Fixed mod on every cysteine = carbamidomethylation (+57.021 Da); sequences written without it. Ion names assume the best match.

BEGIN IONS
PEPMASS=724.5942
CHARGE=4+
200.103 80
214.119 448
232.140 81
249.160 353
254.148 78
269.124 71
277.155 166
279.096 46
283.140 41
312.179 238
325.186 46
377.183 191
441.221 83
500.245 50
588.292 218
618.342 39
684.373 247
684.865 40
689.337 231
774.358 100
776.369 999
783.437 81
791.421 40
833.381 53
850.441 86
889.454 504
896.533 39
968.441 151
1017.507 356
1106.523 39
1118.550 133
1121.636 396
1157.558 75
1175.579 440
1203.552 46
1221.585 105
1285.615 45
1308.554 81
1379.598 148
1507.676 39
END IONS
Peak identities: 312.179 (y2 +HR); 441.221 (y3 +E); 588.292 (y4 +F); 689.337 (y5 +T); 776.369 (y6 +S); 889.454 (y7 +I); 1017.507 (y8 +Q); 1118.550 (y9 +T); 1175.579 (y10 +G); 1203.552 (y21^2); 214.119 (b2 +NV); 377.183 (b3 +Y); 200.103 (AQ internal); 249.160 (YL-28 internal); 277.155 (YL internal); 279.096 (YD internal)
Candidate: NVYLYDTHSGIEEAQGTQISTFEHR [confident]
Modified residues: none
Error: +0.2 ppm
Intensity explained: 68%
Backbone bonds with an ion: 12 of 24
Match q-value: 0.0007
Source protein: Mitotic checkpoint protein BUB3 (BJF96_g7904, A0A2J8D7J8)
Protein positions: 38-62
Taxon: Verticillium dahliae

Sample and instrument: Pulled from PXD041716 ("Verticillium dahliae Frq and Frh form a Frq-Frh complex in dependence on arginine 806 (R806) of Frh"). organism=Verticillium dahliae JR2. Experimental condition: strain: JR2; material: mycelium; medium: simulated xylem medium; time: 2 days; extract: GFP pull-down eluate. Enzymatic digestion was performed using trypsin. MS/MS acquired on Q Exactive HF. Multiply charged fragments may be listed at their singly charged m/z, since the data were charge-deconvoluted.